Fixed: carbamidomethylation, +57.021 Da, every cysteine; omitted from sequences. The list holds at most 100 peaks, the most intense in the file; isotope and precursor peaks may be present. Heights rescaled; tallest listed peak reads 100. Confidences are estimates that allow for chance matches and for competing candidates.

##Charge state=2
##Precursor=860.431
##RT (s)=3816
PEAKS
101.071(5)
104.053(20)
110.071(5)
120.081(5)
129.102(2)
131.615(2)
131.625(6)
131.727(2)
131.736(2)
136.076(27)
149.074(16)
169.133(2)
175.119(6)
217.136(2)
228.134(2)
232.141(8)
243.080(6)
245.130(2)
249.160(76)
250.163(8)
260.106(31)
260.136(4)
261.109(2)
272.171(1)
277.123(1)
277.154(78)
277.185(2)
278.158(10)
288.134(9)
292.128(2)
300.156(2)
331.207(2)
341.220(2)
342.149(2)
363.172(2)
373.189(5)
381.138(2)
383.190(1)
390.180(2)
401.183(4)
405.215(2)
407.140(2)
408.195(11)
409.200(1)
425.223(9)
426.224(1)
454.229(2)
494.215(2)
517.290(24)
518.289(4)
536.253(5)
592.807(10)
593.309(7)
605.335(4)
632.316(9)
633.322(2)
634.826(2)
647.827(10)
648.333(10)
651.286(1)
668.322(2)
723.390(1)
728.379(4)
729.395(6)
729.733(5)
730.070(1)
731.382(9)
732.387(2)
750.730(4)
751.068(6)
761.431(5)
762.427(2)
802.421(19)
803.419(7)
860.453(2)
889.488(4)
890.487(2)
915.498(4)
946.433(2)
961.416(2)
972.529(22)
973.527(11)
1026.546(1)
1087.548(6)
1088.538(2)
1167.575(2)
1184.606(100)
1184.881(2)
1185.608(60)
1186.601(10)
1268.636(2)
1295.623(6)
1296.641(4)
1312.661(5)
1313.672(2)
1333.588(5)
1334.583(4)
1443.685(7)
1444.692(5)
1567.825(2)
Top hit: YIMQPDGLAVDWVGR
Match probability: 0.99
Theoretical neutral mass: 1718.8450 Da
Explained intensity: 80%
Backbone bonds with an ion: 13 of 14
Source protein: EGF-like domain-containing protein (LRP2, A0ABI8A380)
Organism: Felis catus
Observed mass: 1718.847 Da
Order not fixed by the main ion series: Y1-I2
Peak assignments: immonium Q = 101.07; immonium M = 104.05; immonium Y = 136.08; y1 = 175.12; int. IM-CO = 217.14; y2 = 232.14; int. IM = 245.13; a2 = 249.16; a2 isotope = 250.16; int. MQ = 260.11; int. MQ isotope = 261.11; b2 = 277.15; b2 isotope = 278.16; y3 = 331.21; int. GLAV = 341.22; int. IMQ = 373.19; int. PDGL = 383.19; b3-H2O = 390.18; int. VDW = 401.18; b3 = 408.20; b3 isotope = 409.20; int. PDGLA = 454.23; y4 = 517.29; y4 isotope = 518.29; b4 = 536.25; y11^2 = 592.81; y11^2 isotope = 593.31; y5 = 632.32; y5 isotope = 633.32; y12-H2O^2 = 647.83; y12-H2O^2 isotope = 648.33; y6 = 731.38; y6 isotope = 732.39; y7 = 802.42; y7 isotope = 803.42; y8 = 915.50; y9 = 972.53; y9 isotope = 973.53; y10 = 1087.55; b10 = 1088.54; y11-NH3 = 1167.58; y11 = 1184.61; y11 isotope = 1185.61; y11 2nd isotope = 1186.60; y12-NH3 = 1295.62; y12 = 1312.66; y12 isotope = 1313.67; y13 = 1443.69; y13 isotope = 1444.69

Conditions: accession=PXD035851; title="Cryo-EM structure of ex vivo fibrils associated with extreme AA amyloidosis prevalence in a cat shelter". The origin of the sample is Felis catus. Sample details: strain: domestic short hair; material: kidney; health: AA amyloidosis with renal failure; setting: animal shelter. The proteins underwent trypsin digestion. Spectra were recorded on Q Exactive using HCD fragmentation.